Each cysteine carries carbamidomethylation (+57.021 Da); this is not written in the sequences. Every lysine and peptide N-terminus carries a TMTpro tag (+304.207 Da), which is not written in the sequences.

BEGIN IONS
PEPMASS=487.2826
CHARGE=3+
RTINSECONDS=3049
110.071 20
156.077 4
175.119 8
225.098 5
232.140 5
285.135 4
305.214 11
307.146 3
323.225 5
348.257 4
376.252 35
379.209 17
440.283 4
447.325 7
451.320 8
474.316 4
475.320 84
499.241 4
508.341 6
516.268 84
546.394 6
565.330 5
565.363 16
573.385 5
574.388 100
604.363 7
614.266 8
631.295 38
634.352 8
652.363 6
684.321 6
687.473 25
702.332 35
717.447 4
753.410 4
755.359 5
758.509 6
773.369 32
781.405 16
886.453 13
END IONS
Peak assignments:
110.071 immonium H
175.119 y1
232.140 y2
285.135 int(HF)
305.214 whole tag
348.257 a1
376.252 b1
379.209 y3
447.325 a2
475.320 b2
499.241 y4-NH3
516.268 y4
546.394 a3
574.388 b3
614.266 y5-NH3
631.295 y5
687.473 b4
702.332 y6
758.509 b5
773.369 y7
886.453 y8
Top candidate: AVVLAAN(+0.98)HFGR 99%
Mods: deamidation on N7
Precursor error: -0.6 ppm
Organism: Rattus norvegicus
Order taken from the database: none

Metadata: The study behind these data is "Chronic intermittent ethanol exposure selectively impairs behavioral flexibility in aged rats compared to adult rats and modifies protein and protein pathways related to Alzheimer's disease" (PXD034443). The sample originates from Rattus norvegicus. Experimental condition: material: hippocampus; time: aged (70 weeks old at start); tmt mix: ethanol gavage and water gavage rats; fraction: 6. Cleavage enzyme: trypsin. These spectra were measured on Q Exactive HF.